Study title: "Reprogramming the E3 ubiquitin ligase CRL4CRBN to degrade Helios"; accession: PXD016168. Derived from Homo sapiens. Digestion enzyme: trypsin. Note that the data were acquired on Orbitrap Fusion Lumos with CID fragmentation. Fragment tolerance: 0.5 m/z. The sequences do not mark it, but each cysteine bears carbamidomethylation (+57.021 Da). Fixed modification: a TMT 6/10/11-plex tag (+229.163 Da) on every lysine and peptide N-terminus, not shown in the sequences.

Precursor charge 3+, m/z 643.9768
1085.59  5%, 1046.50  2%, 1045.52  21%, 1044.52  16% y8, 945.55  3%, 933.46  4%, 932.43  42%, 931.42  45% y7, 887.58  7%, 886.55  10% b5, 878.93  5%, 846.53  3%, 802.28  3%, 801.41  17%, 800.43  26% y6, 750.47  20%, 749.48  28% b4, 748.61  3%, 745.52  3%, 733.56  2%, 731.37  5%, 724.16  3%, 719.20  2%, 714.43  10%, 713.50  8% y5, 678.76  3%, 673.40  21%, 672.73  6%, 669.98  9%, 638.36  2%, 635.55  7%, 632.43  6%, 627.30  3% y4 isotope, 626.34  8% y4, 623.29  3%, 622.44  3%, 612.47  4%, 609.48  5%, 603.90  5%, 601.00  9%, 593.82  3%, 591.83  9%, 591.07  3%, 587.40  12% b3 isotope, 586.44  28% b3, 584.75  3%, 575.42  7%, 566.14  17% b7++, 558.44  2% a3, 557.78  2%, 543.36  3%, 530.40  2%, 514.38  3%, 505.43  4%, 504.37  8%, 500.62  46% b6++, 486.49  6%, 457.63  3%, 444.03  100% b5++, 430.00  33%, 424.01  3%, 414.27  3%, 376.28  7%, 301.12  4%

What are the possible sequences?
{"VQEYHIMSSCYQR": "firm, 99%"}

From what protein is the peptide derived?
Fanconi anemia group D2 protein (FANCD2, Q9BXW9), residues 1052 to 1064.

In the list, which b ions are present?
b3, b4, b5, b6 and b7.